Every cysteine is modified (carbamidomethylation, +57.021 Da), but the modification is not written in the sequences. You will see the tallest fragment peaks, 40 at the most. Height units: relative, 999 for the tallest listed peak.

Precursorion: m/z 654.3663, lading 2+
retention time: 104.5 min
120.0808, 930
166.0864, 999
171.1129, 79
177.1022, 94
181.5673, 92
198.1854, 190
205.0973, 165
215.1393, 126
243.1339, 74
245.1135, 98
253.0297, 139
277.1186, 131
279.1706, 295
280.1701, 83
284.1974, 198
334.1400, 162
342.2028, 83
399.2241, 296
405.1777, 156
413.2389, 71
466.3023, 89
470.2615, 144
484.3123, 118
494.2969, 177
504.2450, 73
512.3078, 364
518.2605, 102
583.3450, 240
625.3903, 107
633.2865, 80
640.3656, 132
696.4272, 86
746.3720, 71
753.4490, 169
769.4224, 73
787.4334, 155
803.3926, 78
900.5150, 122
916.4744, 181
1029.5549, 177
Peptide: IGILDIAGFEIF
Probability: 0.50
Other candidates: LGILDIAGFEIF - 0.50
The I/L forms fit the peaks equally well.
Fragment matches (top candidate): 166.0864 is y1 | 279.1706 is y2 | 171.1129 is b2 | 284.1974 is b3 | 512.3078 is b5 | 625.3903 is b6 | 696.4272 is b7 | 753.4490 is b8 | 900.5150 is b9 | 1029.5549 is b10 | 494.2969 is b5-H2O | 484.3123 is a5 | 177.1022 is internal GF-CO | 205.0973 is internal GF | 215.1393 is internal EI-CO | 243.1339 is internal EI | 277.1186 is internal FE | 334.1400 is internal GFE | 342.2028 is internal ILD | 399.2241 is internal GILD | 405.1777 is internal AGFE | 413.2389 is internal LDIA | 120.0808 is immonium F

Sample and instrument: Species of origin: Homo sapiens. The peptides result from digestion with chymotrypsin. Fragment spectra were generated by HCD and measured on Orbitrap Eclipse.